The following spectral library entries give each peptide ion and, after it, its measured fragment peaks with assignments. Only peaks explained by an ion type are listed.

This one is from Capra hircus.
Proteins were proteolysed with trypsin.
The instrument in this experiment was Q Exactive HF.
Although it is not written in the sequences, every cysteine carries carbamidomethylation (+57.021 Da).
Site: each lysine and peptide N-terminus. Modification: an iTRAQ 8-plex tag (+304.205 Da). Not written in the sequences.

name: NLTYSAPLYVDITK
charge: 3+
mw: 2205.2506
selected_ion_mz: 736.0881
masses: [136.076,183.149,211.144,305.209,419.252,451.313,532.335,552.361,615.373,633.382,665.442,780.473,796.441,865.466,883.477,936.509,954.508,1164.642]
heights: [100,31,22,11,15,34,21,39,14,17,11,13,10,19,13,19,39,11]
annotation: ["imm. Y","int PL-CO","int PL","intact tag","b1","y1","b2","y2","b3-H2O","b3","y3","y4","b4","b5-H2O","b5","b6-H2O","b6","b8"]
Confidence in the match: 0.99